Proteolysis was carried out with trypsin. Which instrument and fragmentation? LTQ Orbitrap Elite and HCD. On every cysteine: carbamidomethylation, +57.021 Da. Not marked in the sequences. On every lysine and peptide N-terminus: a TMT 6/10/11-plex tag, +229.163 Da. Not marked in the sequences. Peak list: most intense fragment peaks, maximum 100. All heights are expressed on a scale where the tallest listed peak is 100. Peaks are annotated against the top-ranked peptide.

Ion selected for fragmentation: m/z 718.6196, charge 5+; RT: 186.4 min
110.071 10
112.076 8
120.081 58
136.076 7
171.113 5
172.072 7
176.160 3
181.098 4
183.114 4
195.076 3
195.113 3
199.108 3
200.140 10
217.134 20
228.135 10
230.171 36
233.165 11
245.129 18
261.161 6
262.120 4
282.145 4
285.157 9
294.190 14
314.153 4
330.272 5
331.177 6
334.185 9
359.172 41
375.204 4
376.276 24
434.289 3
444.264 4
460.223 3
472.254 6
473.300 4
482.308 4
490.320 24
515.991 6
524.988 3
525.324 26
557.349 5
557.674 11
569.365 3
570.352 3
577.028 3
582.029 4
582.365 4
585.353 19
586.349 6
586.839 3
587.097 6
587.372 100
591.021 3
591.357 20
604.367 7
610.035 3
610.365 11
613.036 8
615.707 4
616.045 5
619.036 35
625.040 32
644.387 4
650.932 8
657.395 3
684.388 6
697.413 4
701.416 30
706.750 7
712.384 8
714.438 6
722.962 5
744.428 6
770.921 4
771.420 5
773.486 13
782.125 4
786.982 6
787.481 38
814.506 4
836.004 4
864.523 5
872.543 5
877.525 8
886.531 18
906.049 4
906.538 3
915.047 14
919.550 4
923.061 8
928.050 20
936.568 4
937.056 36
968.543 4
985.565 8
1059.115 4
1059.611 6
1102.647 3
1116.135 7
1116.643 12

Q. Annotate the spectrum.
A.
ion	m/z
y1	376.28
y2	490.32
y3	587.37
y3++	294.19
y4	701.42
y5	814.51
y7	985.57
b5++	650.93
b5+++	434.29
b7++	722.96
b7+++	482.31
b8++	787.48
b8+++	525.32
b9++	836.00
b9+++	557.67
b10++	886.53
b10+++	591.36
b11++	937.06
b11+++	625.04
b12+++	657.40
b13++	1059.12
b14++	1116.14
b14+++	744.43
b15+++	782.13
y3-H2O	569.37
y4-NH3	684.39
y7-NH3	968.54
b10-H2O++	877.53
b11-H2O++	928.05
int IG	171.11
int GN	172.07
int PT-H2O	181.10
int PT	199.11
int NL-CO	200.14
int PF-CO	217.13
int NL	228.14
int LF-CO	233.17
int PF	245.13
int LF	261.16
int FN	262.12
int IGN	285.16
int PFN	359.17
int FNL	375.20
int TPFN	460.22
int PFNL	472.25
int QKVE	714.44
imm F	120.08
intact tag	230.17
b13++ isotope	1059.61
b14++ isotope	1116.64

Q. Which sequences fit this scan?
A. KQKVEGSEPTTPFNLFIGNLNPNK
Probability correct: 0.99